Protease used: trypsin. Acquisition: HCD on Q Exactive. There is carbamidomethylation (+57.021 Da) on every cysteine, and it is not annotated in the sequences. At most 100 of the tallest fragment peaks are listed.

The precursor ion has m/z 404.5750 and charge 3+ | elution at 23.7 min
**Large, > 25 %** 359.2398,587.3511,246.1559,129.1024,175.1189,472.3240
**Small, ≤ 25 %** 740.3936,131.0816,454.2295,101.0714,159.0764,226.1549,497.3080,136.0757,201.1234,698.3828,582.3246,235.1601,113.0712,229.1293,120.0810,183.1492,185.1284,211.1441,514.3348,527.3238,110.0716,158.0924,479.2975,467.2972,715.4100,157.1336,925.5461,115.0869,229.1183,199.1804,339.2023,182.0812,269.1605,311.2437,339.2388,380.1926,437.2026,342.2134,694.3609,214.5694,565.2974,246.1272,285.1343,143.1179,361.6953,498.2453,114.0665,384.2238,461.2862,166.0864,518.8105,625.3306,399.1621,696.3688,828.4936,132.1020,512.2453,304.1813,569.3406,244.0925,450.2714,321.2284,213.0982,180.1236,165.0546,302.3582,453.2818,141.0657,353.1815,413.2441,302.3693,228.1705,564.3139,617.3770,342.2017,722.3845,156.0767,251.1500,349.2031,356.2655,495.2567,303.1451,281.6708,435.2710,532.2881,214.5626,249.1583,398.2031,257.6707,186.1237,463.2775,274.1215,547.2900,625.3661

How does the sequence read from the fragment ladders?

The precursor has m/z 404.5750 and charge 3+, which gives a neutral mass of 1210.703 Da.

The y-ion series, read from the C-terminus, with a start of 19.018 (water plus a proton):
y1 175.1189: +156.1011 = R
y2 246.1559: +71.0370 = A
y3 359.2398: +113.0839 = L/I
y4 472.3240: +113.0842 = L/I
y5 587.3511: +115.0271 = D
y6 715.4100: +128.0589 = Q
y7 828.4936: +113.0836 = L/I
y8 925.5461: +97.0525 = P
Beyond the last y ion, up to the whole peptide (MH+): 286.16 = a gap, not read here

b series from the N-terminal end, starting value H+ (1.007):
b2 159.0764: +158.0691 = a gap consistent with A + S, or G + T
b4 384.2238: +225.1474 = a gap consistent with K + P
b5 497.3080: +113.0842 = L/I
b6 625.3661: +128.0581 = Q
b7 740.3936: +115.0275 = D

b 159.0764 plus y 925.5461 differs from the neutral mass plus two protons by 128.10 = K

From these steps alone: [158.0691]KPLQDLLAR. Mass does not tell L from I, so L stands for either.

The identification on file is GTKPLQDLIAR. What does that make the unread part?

158.0691 Da is GT, whose residues add up to 158.069.
Whole peptide: calculated 1210.703 Da, measured 1210.703.

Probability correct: 0.99
Peaks accounted for:
101.0714: imm. Q
131.0816: a2
141.0657: b2-H2O
157.1336: internal IA-CO
158.0924: y1-NH3
159.0764: b2
175.1189: y1
180.1236: y3++
183.1492: internal PL-CO
185.1284: internal IA
201.1234: internal DL-CO
211.1441: internal PL
226.1549: internal KP
229.1183: internal DL
229.1293: y2-NH3
244.0925: internal QD
246.1559: y2
249.1583: b5++
269.1605: b3-H2O
304.1813: b6-H2O++
339.2023: internal PLQ
339.2388: internal KPL
342.2017: internal DLI
342.2134: y3-NH3
349.2031: y6-H2O++
359.2398: y3
361.6953: b7-H2O++
384.2238: b4
454.2295: internal PLQD
463.2775: y8++
467.2972: internal KPLQ
472.3240: y4
479.2975: b5-H2O
497.3080: b5
518.8105: y9-NH3++
527.3238: y9++
569.3406: y5-H2O
587.3511: y5
625.3661: b6
698.3828: y6-NH3
715.4100: y6
722.3845: b7-H2O
740.3936: b7
828.4936: y7
925.5461: y8